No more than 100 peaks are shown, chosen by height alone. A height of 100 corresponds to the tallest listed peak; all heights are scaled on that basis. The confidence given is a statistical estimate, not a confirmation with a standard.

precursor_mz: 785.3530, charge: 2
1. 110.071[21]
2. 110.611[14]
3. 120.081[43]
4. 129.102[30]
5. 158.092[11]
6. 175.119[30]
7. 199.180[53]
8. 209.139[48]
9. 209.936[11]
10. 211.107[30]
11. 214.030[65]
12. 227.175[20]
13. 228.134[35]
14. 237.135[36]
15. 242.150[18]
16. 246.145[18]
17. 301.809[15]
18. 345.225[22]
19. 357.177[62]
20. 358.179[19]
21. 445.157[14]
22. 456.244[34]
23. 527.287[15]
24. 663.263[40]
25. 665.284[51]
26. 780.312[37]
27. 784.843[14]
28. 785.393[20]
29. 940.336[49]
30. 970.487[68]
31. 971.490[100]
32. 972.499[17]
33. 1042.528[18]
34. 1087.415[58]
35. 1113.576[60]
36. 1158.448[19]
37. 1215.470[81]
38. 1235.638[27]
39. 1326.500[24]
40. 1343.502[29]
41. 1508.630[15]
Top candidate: ILQGAFC(cam)DC(cam)C(cam)GLR [almost certain, 99%]
Mods: carbamidomethylation on C7, carbamidomethylation on C9 and carbamidomethylation on C10
Theoretical neutral mass: 1568.6898 Da
Bond coverage: 9 of 12
Specificity: one end was not made by the enzyme
Order taken from the database: G11-L12
Ion assignments: 175.119 = y1, 345.225 = y3, 665.284 = y5, 780.312 = y6, 940.336 = y7, 1087.415 = y8, 1158.448 = y9, 1215.470 = y10, 227.175 = b2, 158.092 = y1-NH3, 1326.500 = y11-NH3, 663.263 = y11-H2O 2+, 199.180 = a2, 242.150 = internal LQ, 120.081 = imm F

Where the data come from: The study's record names Bos taurus and Mus musculus. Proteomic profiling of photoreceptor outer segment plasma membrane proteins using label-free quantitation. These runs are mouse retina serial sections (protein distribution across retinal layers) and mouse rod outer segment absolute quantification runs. The sample: material: retina serial section; section number: 4. Proteins were digested with trypsin. The instrument in this experiment was Q Exactive HF; ions were fragmented by HCD.